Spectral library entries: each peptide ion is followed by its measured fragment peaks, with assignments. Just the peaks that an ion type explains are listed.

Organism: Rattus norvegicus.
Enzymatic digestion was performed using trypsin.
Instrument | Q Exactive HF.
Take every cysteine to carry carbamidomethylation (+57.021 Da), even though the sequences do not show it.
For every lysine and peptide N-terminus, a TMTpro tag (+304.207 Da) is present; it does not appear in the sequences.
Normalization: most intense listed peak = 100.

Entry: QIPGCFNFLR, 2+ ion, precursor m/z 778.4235
120.0808 19 immonium F
158.0924 4 y1-NH3
175.1189 19 y1
271.1736 4 y2-NH3
305.2146 13 cleaved tag
315.1124 3 internal PGC
433.2731 36 b1
518.3623 7 a2
546.3575 25 b2
576.2241 4 internal PGCFN
696.3831 3 y5
723.2930 5 internal PGCFNF
860.4648 4 b5
913.4352 4 y7
993.4599 12 y8-NH3
1010.4878 58 y8
1121.5756 4 b7
1123.5728 17 y9
1555.8319 100 prec
Probability correct: 99%